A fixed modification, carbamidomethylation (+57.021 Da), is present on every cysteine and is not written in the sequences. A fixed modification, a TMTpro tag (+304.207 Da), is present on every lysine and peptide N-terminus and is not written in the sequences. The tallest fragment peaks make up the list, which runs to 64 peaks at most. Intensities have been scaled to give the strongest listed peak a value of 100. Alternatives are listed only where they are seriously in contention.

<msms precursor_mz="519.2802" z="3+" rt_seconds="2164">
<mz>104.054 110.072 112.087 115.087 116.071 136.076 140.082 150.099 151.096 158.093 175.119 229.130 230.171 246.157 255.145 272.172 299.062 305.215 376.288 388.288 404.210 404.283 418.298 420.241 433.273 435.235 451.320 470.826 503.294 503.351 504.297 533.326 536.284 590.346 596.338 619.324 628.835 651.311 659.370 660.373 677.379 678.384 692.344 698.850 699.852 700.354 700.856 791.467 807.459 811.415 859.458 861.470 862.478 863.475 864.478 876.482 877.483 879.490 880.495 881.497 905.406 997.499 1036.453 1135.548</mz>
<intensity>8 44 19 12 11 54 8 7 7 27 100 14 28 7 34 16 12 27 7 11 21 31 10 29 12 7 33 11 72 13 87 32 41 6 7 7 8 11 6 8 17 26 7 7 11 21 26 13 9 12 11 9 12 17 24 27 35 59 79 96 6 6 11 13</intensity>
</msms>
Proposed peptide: VVMDRDTYPR (confidence 99%)
PTMs: only the fixed ones
Chemical formula: C61[13C]7H111N17[15N]2O20S
Monoisotopic mass: 1554.8149 Da
Cleavages seen: 8 of 9
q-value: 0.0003
Ion assignments:
175.119: y1
272.172: y2
435.235: y3
536.284: y4
651.311: y5
404.210: y6^2+
404.283: b1
503.351: b2
158.093: y1-NH3
255.145: y2-NH3
905.406: y7-NH3
1036.453: y8-NH3
376.288: a1
104.054: imm M
112.087: imm R-NH3
136.076: imm Y
305.215: intact tag

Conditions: The sample analysed here came from Arabidopsis thaliana. The sample: material: seedlings; medium: MS solid medium. Digestion: trypsin. Acquisition details: instrument Q Exactive HF, fragmentation HCD.